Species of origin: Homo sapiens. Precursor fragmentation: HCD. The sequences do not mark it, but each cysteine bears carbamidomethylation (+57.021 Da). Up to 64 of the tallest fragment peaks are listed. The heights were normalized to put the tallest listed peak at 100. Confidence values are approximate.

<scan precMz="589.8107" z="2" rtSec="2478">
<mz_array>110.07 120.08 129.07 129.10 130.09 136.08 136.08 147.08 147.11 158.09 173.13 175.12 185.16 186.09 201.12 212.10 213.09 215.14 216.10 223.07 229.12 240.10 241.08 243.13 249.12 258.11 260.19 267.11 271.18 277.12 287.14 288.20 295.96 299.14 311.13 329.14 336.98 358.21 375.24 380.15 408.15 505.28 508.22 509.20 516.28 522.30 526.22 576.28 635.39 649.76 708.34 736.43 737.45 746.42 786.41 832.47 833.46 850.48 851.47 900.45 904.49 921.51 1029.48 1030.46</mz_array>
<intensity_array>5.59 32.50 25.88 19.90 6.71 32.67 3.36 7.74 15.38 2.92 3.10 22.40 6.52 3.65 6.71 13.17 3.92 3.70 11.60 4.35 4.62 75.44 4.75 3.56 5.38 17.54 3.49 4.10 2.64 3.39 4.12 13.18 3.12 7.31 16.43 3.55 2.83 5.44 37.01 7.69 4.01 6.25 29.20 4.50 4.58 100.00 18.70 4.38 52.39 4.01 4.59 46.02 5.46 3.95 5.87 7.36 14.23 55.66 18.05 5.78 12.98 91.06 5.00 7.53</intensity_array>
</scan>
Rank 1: EQANTIFSLR
ID confidence: 99%
PTMs: none | Elemental formula: C51H83N15O17 | Theoretical neutral mass: 1177.6091 Da | Precursor mass error: -1.9 ppm | From protein: Caspase recruitment domain-containing protein 9 (CARD9, Q9H257) | Taxon: Homo sapiens | Neutral mass: 1177.607 Da
Matched peaks: y1 +R = 175.12; y2 +L = 288.20; y3 +S = 375.24; y4 +F = 522.30; y5 +I = 635.39; y6 +T = 736.43; y7 +N = 850.48; y8 +A = 921.51; b2 +EQ = 258.11; b3 +A = 329.14; y1-NH3 = 158.09; y2-NH3 = 271.18; y3-NH3 = 358.21; y4-NH3 = 505.28; y7-H2O = 832.47; y7-NH3 = 833.46; y8-NH3 = 904.49; y9-H2O++ = 516.28; b2-H2O = 240.10; b2-NH3 = 241.08; b3-H2O = 311.13; b5-H2O = 526.22; int SL-CO = 173.13; int AN = 186.09; int SL = 201.12; int TI = 215.14; int NT = 216.10; int ANT = 287.14; Imm-F = 120.08